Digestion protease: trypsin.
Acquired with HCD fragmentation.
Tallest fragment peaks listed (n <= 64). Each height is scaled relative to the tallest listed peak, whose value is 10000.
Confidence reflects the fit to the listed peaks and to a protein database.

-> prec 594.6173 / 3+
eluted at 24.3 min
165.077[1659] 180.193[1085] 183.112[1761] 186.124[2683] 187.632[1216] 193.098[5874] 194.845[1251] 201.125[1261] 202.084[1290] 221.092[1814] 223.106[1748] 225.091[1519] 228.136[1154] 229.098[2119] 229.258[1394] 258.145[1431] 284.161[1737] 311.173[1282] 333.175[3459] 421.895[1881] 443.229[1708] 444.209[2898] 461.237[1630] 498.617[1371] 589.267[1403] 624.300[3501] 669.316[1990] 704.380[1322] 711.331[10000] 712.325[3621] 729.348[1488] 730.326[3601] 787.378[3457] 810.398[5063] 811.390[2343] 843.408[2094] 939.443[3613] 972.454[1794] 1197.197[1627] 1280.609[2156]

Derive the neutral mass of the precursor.
With 1.00728 as the proton mass, (m/z − 1.00728) × 3 = 1780.830 Da.

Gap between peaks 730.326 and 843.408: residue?
The interval measures 113.082 and matches leucine or isoleucine (L/I), residue mass 113.084.

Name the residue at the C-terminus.
Residue: lysine (K).

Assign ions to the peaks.
333.175,y3 +GEK
461.237,y4 +Q
624.300,y5 +Y
711.331,y6 +S
810.398,y7 +V
939.443,y8 +E
1280.609,y11 +PMI
202.084,b3 +GGS
730.326,b8
843.408,b9 +I
972.454,b10 +E
258.145,y2-18
443.229,y4-18
444.209,y4-17
186.124,internal GK

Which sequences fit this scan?
GGSDGKPMIEVSYQGEK
Probability: 99%

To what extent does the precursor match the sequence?
The theoretical m/z is 594.6173, which gives an error of -0.1 ppm.